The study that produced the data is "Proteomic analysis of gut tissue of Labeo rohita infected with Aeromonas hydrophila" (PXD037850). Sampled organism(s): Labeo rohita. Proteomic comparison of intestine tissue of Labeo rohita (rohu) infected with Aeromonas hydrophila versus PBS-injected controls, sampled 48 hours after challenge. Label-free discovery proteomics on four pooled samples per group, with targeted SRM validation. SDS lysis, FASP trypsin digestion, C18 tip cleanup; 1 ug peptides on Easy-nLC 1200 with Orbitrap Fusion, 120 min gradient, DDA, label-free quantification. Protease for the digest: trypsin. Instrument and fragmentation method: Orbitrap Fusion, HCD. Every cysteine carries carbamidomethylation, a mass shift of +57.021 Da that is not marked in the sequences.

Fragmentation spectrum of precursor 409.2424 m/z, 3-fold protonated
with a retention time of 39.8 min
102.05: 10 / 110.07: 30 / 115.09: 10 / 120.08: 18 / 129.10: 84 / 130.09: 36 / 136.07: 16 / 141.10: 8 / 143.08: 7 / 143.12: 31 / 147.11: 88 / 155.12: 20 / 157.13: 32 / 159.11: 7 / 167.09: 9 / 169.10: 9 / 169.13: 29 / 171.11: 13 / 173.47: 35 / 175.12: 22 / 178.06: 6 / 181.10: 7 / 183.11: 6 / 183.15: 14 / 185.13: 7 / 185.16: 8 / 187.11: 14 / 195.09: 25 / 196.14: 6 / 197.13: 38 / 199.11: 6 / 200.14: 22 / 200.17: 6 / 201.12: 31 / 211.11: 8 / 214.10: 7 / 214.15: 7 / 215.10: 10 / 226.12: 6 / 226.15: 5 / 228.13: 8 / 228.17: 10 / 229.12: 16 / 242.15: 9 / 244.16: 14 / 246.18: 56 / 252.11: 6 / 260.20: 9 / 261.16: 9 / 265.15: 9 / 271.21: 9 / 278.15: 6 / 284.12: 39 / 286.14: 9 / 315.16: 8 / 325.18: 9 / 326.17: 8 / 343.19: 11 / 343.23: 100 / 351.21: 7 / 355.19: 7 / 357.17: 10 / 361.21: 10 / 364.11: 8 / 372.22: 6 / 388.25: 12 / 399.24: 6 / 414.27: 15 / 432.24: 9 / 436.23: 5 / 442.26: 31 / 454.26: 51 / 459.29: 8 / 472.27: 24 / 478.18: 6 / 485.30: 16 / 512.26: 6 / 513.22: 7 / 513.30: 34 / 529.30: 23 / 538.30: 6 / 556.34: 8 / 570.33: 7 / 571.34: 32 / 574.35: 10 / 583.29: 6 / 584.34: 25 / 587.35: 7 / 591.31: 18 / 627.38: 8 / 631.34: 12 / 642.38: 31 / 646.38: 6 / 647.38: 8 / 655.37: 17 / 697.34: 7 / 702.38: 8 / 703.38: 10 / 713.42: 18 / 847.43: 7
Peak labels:
102.05: imm. E
129.10: y1-H2O
130.09: y1-NH3
147.11: y1
200.17: a2
228.17: b2
246.18: y2
286.14: internal DVA
325.18: b3-H2O
326.17: b3-NH3
343.19: b3
343.23: y3
357.17: internal DVAA
414.27: a4
442.26: b4
454.26: y4-H2O
472.27: y4
485.30: a5
513.30: b5
571.34: y5
584.34: b6
627.38: a7
642.38: y6
655.37: b7
713.42: y7
Likeliest peptide: KVDVAAAVEPVK
Reliability: 99%
Next best: none in contention
Mods: none; Chemical formula: C55H96N14O17; Error: -2.0 ppm; Share of listed intensity explained: 45%; Bonds covered: 10 of 11
Likely interfering peptide: ALGHGFNPADVK (3+), giving b2 185.13, b3 242.15, y3 361.21, y4 432.24, b5 436.23, y5 529.30, b6 583.29, b7 697.34, y8 847.43